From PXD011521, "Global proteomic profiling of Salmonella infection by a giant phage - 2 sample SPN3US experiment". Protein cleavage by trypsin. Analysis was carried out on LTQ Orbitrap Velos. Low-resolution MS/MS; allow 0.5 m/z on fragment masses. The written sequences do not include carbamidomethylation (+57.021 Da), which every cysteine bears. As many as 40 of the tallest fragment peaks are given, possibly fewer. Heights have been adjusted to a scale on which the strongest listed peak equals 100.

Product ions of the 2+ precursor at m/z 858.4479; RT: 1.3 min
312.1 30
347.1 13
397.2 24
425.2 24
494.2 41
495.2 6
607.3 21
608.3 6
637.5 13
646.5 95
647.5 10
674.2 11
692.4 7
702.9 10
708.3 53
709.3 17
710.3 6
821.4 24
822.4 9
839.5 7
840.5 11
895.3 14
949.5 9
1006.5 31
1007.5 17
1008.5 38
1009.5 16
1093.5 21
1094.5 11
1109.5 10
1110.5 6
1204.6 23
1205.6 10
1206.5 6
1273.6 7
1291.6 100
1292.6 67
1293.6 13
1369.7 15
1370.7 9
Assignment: [+26.0157]-LGDLPTSGQITLFDGR
Reliability: 90%
Close rivals: none
Modified residues: an acetaldehyde adduct on the N-terminus; Theoretical neutral mass: 1714.8890 Da; Precursor mass error: -4.5 ppm; Backbone bonds with an ion: 10 of 15; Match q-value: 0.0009; Precursor neutral mass: 1714.881 Da
Matched peaks: 312.1 (b3), 347.1 (y3), 397.2 (a4), 425.2 (b4), 494.2 (y4), 495.2 (y4 iso1), 607.3 (y5), 608.3 (y5 iso1), 637.5 (y12-H2O++), 646.5 (y12++), 692.4 (b7-H2O), 702.9 (y13++), 708.3 (y6), 709.3 (y6 iso1), 710.3 (b7), 821.4 (y7), 822.4 (y7 iso1), 895.3 (b9), 949.5 (y8), 1006.5 (y9), 1007.5 (y9 iso1), 1008.5 (b10), 1009.5 (b10 iso1), 1093.5 (y10), 1094.5 (y10 iso1), 1109.5 (b11), 1110.5 (b11 iso1), 1204.6 (b12-H2O), 1273.6 (y12-H2O), 1291.6 (y12), 1292.6 (y12 iso1), 1369.7 (b13), 1370.7 (b13 iso1)